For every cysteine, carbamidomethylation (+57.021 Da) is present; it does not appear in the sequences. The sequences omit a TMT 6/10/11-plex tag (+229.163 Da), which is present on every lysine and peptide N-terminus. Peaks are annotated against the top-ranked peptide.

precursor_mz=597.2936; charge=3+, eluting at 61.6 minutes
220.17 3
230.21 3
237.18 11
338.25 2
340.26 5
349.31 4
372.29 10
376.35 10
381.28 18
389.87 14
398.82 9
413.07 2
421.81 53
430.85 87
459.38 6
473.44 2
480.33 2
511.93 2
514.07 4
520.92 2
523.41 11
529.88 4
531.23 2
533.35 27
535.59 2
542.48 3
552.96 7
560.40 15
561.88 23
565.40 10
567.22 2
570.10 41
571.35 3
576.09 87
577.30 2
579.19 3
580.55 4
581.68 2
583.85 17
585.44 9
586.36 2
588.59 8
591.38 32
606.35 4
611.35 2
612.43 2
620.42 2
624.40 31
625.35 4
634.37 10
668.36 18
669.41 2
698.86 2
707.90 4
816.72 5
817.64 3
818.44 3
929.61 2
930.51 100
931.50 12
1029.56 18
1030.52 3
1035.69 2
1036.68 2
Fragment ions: 376.35 is y1, 381.28 is y4++, 421.81 is y5-H2O++, 430.85 is y5++, 523.41 is y2, 561.88 is y7++, 583.85 is b7++, 591.38 is prec-H2O+++, 606.35 is y3-H2O, 624.40 is y3, 634.37 is b8++, 668.36 is b3, 669.41 is b3 13C, 698.86 is b9-H2O++, 707.90 is b9++, 930.51 is b5, 931.50 is b5 13C, 1029.56 is b6, 1030.52 is b6 13C
Call: CYDFDVHTM[Oxidation]K
Reliability: 0.99
Modifications: oxidation on M9
Calculated mass: 1788.8581 Da
Matched intensity: 57%
Cleavages seen: 6 of 9
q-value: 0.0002
From protein: Cell division cycle protein 16 homolog (CDC16, Q13042)
Location: 544-553
Protein's organism: Homo sapiens
Neutral mass: 1788.859 Da
Residues whose order the peaks leave open: C1-D3, F4-D5

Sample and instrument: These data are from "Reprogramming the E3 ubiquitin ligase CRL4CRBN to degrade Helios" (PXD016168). Organism(s): Homo sapiens. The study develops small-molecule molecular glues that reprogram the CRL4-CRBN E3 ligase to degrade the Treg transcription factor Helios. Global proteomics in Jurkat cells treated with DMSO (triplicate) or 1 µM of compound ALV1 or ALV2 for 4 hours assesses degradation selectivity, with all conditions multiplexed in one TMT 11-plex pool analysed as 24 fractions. Urea lysis, reduction/alkylation, methanol/chloroform precipitation, LysC/trypsin digestion, TMT 11-plex labelling, high-pH reversed-phase fractionation into 24 pooled fractions; nanoLC 190 min gradient on Orbitrap Fusion Lumos. Conditions of this sample: run type: fraction series; strain: Jurkat; material: cells; health: T-cell acute lymphoblastic leukemia cell line; time: 4 hours; tmt channels: vehicle (DMSO) x3, ALV1 1 µM, ALV2 1 µM; fraction: 20. Enzymatic digestion was performed using trypsin. Spectra from Orbitrap Fusion Lumos, fragmentation method CID. Fragments were measured at unit resolution, so match them within 0.5 m/z.